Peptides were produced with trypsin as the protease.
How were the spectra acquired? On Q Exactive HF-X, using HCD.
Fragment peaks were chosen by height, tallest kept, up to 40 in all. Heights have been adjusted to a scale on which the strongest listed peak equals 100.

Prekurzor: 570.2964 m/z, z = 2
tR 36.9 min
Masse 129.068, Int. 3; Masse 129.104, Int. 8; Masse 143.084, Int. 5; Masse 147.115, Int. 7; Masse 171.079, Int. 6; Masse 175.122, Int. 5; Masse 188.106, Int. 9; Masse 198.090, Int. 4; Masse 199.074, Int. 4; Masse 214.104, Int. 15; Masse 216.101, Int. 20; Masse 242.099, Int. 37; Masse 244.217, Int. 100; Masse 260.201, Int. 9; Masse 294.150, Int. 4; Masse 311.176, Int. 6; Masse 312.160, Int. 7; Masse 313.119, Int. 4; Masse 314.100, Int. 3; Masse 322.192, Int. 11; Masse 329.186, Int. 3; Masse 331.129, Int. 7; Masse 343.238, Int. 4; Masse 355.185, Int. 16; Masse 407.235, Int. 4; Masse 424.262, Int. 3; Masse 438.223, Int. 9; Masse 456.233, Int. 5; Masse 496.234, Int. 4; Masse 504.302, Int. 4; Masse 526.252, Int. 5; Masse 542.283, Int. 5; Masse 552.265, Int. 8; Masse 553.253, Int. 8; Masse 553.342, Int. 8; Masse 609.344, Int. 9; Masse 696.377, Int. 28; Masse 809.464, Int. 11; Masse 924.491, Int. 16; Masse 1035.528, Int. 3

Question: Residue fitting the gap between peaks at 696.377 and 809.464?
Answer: The spacing comes out at 113.087. That corresponds to leucine or isoleucine (L/I), residue mass 113.084.

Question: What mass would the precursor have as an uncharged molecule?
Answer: Applying (m/z − 1.00728) × 2 yields 1138.578 Da.

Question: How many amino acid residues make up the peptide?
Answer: It has 10 residues.

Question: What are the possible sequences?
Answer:
1. NTDISGTIYR [99%]

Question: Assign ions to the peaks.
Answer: y1 175.122; y5 609.344; y6 696.377; y7 809.464; y8 924.491; b2 216.101; b3 331.129; b2-H2O 198.090; b2-NH3 199.074; b3-H2O 313.119; b3-NH3 314.100; a2 188.106

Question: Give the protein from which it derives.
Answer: DNA-binding protein (BTBSAS_100025, A0A291BV87, Brochothrix thermosphacta), residues 161 to 170.

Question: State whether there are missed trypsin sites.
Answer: No missed sites.